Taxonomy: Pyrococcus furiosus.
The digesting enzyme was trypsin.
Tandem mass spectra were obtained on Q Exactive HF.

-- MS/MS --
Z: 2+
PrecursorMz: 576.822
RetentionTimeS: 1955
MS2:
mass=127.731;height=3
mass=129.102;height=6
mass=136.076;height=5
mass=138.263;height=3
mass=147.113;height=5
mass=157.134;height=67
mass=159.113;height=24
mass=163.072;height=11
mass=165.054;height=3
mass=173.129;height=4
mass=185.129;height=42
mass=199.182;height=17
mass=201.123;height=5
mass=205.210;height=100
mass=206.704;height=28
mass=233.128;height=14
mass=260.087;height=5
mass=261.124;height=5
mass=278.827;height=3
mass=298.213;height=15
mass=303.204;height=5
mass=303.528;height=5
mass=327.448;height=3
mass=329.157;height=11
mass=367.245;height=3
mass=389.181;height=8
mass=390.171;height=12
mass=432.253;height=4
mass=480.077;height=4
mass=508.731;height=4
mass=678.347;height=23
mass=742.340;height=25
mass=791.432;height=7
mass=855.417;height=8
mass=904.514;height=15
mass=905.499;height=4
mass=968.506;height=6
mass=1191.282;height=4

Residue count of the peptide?
It has 10 residues.

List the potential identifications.
1. AILIYM[+15.9949]EGVK (99%)

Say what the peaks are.
157.13 a2 | 185.13 b2 | 742.34 y6 | 678.35 y6-CH4SO | 904.51 y8-CH4SO | 298.21 b3 | 855.42 y7 | 791.43 y7-CH4SO | 968.51 y8 | 129.10 y1-H2O | 136.08 immonium Y | 147.11 y1 | 303.20 y3 | 432.25 y4